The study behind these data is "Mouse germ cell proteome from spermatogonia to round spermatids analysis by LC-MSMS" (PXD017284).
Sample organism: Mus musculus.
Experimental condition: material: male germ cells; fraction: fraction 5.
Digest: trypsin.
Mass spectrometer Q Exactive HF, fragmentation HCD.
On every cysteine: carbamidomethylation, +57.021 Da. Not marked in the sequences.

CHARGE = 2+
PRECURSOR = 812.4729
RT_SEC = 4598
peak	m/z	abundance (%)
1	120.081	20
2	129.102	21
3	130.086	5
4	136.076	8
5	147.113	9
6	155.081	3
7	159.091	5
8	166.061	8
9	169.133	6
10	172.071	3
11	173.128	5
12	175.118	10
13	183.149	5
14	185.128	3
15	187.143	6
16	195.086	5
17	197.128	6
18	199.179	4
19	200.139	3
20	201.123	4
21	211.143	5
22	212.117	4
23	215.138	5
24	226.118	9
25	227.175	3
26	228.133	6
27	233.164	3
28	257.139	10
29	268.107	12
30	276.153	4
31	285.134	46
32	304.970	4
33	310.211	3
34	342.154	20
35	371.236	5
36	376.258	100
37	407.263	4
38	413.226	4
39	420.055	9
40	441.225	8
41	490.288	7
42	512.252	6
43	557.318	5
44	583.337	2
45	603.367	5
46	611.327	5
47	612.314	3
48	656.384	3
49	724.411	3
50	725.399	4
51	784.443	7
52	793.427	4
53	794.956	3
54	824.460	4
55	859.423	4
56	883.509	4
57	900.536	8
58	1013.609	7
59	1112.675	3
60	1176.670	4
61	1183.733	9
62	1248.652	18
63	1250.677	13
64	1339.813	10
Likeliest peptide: FHGVAVLSPLLTIEK
Conf.: 0.99
Other possibilities: none close
Modified residues: none | Mass error: -5.1 ppm | Explained intensity: 43% | Bond coverage: 11 of 14 | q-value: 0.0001 | Observed mass: 1622.931 Da | Order not shown by the fragments: F1-H2, P9-L10, T12-I13
Annotation: 147.113 = y1, 276.153 = y2, 490.288 = y4, 603.367 = y5, 407.263 = y7++, 900.536 = y8, 1013.609 = y9, 1112.675 = y10, 1183.733 = y11, 1339.813 = y13, 285.134 = b2, 342.154 = b3, 441.225 = b4, 512.252 = b5, 611.327 = b6, 724.411 = b7, 129.102 = y1-H2O, 130.086 = y1-NH3, 371.236 = y3-H2O, 883.509 = y8-NH3, 793.427 = b8-H2O, 257.139 = a2, 413.226 = a4, 228.133 = GVA internal, 120.081 = F immonium